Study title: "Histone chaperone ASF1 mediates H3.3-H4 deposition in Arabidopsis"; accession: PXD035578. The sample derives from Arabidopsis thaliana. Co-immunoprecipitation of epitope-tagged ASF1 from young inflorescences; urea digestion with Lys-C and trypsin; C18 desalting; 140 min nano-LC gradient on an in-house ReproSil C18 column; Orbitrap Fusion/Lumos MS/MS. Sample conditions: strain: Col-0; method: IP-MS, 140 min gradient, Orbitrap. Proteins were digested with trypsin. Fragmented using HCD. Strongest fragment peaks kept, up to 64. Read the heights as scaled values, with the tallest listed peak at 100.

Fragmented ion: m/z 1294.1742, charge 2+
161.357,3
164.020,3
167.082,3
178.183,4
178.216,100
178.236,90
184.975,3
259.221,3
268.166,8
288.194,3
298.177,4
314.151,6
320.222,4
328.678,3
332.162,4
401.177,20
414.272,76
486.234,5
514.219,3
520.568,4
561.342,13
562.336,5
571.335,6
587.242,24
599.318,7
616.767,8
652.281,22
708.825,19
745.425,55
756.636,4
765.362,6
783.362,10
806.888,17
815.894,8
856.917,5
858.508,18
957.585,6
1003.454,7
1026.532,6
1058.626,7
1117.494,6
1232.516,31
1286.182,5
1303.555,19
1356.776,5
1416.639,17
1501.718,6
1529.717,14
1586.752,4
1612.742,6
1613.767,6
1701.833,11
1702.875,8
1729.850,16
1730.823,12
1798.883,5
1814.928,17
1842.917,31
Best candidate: REDGEPVGYNDALITVLPSFPGIK (prob. 99%)
Modified residues: none
Chemical formula: C117H183N29O37
Error: +0.3 ppm
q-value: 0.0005
Termini: one end was not made by the enzyme
Peaks accounted for: y4 at 414.272, y5 +F at 561.342, y7 +PS at 745.425, y8 +L at 858.508, y9 +V at 957.585, y10 +T at 1058.626, b3 +RED at 401.177, b5 +GE at 587.242, b7 +PV at 783.362, b9 +GY at 1003.454, b10 +N at 1117.494, b11 +D at 1232.516, b12 +A at 1303.555, b12^2+ at 652.281, b13 +L at 1416.639, b13^2+ at 708.825, b14 +I at 1529.717, b14^2+ at 765.362, b15^2+ +T at 815.894, b16 +V at 1729.850, b17 +L at 1842.917, b15-H2O at 1612.742, b15-H2O^2+ at 806.888, b16-NH3^2+ at 856.917, a17 at 1814.928, PGI internal at 268.166, LPS internal at 298.177, PSF-H2O internal at 314.151, PSF internal at 332.162, PSFPG internal at 486.234, PSFPGI internal at 599.318